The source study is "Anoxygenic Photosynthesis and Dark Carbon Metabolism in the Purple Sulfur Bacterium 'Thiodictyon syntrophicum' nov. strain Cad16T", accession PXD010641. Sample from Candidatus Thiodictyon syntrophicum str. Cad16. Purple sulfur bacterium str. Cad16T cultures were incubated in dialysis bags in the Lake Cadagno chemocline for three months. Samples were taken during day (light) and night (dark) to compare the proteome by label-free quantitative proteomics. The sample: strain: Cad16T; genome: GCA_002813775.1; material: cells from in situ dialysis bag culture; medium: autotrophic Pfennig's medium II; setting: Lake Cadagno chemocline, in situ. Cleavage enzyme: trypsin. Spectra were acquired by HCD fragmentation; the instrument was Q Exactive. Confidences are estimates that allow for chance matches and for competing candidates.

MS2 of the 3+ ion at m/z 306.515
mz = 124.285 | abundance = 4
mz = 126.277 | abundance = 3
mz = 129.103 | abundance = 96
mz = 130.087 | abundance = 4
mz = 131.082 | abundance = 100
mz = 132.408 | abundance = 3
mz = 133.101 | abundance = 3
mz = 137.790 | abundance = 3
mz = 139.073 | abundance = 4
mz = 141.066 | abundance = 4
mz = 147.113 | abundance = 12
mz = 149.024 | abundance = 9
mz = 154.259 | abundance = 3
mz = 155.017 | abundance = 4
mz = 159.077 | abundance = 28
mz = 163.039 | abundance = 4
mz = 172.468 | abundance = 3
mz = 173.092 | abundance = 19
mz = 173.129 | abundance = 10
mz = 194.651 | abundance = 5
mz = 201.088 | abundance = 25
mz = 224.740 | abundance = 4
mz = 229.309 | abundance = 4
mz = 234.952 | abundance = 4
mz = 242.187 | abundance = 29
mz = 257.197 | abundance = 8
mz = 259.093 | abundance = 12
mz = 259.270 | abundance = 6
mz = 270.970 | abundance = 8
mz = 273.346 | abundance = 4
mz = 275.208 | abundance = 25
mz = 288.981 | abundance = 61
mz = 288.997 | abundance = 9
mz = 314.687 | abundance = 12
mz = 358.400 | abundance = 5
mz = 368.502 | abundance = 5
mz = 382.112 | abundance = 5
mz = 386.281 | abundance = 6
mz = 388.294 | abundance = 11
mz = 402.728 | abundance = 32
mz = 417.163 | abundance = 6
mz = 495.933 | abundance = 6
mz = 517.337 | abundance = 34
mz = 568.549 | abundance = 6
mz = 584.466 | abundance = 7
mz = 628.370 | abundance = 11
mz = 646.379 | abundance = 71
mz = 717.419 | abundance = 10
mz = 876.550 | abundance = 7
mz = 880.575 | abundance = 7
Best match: LSAEEIKK (99%)
PTMs: none
Bonds covered: 7 of 7
Neutral mass: 916.523 Da
Order taken from the database: none
Assigned peaks: {"129.103": "y(1)-H2O", "130.087": "y(1)-NH3", "147.113": "y(1)", "173.129": "a(2)", "194.651": "y(3)^2+", "257.197": "y(2)-H2O", "275.208": "y(2)", "314.687": "y(5)-H2O^2+", "388.294": "y(3)", "402.728": "y(7)^2+", "417.163": "int. SAEE", "517.337": "y(4)", "628.370": "y(5)-H2O", "646.379": "y(5)", "717.419": "y(6)"}